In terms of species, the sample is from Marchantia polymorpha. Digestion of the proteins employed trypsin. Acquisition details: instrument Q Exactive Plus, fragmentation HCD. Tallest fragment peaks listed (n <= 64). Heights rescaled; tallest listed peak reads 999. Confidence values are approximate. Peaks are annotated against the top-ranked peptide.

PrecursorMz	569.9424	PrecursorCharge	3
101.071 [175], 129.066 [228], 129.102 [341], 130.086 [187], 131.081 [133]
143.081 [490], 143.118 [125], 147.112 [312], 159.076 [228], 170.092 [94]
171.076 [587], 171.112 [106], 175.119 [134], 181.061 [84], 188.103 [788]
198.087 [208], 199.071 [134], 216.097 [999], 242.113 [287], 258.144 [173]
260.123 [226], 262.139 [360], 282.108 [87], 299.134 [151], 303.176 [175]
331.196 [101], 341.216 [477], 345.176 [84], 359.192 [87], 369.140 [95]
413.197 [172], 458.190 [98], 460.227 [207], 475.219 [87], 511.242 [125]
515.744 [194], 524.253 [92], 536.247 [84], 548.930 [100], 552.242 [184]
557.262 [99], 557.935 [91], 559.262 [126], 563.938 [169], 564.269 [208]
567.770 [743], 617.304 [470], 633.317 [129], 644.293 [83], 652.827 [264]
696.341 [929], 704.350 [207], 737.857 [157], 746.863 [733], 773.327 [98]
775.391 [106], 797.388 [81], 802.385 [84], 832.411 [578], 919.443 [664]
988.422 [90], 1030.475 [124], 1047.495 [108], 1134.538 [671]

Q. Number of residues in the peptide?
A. Residues: 17.

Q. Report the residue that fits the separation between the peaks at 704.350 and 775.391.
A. Spacing 71.041 -> alanine (A), residue mass 71.037.

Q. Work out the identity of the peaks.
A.
m/z 147.11: y1 +K
m/z 262.14: y2 +D
m/z 633.32: y5 +NKE
m/z 704.35: y6 +A
m/z 775.39: y7 +A
m/z 832.41: y8 +G
m/z 919.44: y9 +S
m/z 460.23: y9^2+
m/z 1047.50: y10 +Q
m/z 524.25: y10^2+
m/z 1134.54: y11 +S
m/z 567.77: y11^2+
m/z 617.30: y12^2+ +V
m/z 652.83: y13^2+ +A
m/z 696.34: y14^2+ +S
m/z 746.86: y15^2+ +T
m/z 797.39: y16^2+ +T
m/z 216.10: b2 +NT
m/z 475.22: b5 +TSA
m/z 129.10: y1-18
m/z 130.09: y1-17
m/z 1030.48: y10-17
m/z 515.74: y10-17^2+
m/z 559.26: y11-17^2+
m/z 737.86: y15-18^2+
m/z 198.09: b2-18
m/z 199.07: b2-17
m/z 299.13: b3-18
m/z 458.19: b5-17
m/z 557.26: b6-17
m/z 644.29: b7-17
m/z 188.10: a2
m/z 563.94: p-18^3+
m/z 564.27: p-17^3+
m/z 129.07: int(GA)
m/z 131.08: int(SA-28)
m/z 143.08: int(AA)
m/z 143.12: int(AV-28)
m/z 159.08: int(SA)
m/z 171.11: int(AV)
m/z 242.11: int(TSA-18)
m/z 258.14: int(KE)
m/z 260.12: int(TSA)
m/z 345.18: int(SAVS)
m/z 359.19: int(TSAV)
m/z 101.07: immonium Q

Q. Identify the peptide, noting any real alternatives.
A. NTTSAVSQSGAANKEDK
How sure: very strong, 99%